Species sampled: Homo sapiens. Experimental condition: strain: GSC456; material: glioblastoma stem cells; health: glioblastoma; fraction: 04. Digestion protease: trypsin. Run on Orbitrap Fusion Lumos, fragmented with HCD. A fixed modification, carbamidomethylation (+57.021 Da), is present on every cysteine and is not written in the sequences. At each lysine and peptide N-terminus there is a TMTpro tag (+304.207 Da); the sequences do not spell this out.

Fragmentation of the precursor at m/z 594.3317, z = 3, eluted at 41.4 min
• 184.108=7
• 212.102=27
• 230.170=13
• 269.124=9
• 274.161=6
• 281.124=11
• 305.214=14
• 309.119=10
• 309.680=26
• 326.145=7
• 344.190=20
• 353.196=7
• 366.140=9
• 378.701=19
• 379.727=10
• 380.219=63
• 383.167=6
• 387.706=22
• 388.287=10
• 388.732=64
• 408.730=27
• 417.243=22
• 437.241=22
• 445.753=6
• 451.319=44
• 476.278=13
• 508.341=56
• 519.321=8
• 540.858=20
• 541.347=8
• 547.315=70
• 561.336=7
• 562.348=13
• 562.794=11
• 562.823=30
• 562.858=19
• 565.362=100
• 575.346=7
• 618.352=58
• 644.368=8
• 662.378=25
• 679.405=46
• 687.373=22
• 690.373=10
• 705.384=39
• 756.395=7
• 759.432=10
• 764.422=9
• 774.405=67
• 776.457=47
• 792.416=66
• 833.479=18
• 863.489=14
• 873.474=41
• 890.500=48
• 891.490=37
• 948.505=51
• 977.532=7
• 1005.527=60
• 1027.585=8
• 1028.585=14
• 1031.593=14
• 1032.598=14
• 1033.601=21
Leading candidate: GGGAASSVGGPNGGK (99%)
PTMs: only the fixed ones
Theoretical neutral mass: 1779.9725 Da
Precursor mass error: +0.5 ppm
Cleavages seen: 12 of 14
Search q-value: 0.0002
Protein: Atrophin-1 (ATN1, P54259)
Location: 237-251
Annotation:
y_1 +K 451.319
y_2 +G 508.341
y_3 +G 565.362
y_4 +N 679.405
y_5 +P 776.457
y_5(2+) 388.732
y_6 +G 833.479
y_6(2+) 417.243
y_7 +G 890.500
y_7(2+) 445.753
b_3 +GGG 476.278
b_4 +A 547.315
b_5 +A 618.352
b_6 +S 705.384
b_7 +S 792.416
b_8 +V 891.490
b_9 +G 948.505
b_10 +G 1005.527
y_4-17 662.378
y_5-17 759.432
y_5-17(2+) 380.219
y_6-17(2+) 408.730
y_7-17(2+) 437.241
b_6-18 687.373
b_7-18 774.405
b_8-18 873.474
a_4 519.321
a_7 764.422
a_8 863.489
a_10 977.532
internal PN-28 184.108
internal PN 212.102
internal GPN 269.124
internal GGPN 326.145
tag ion 305.214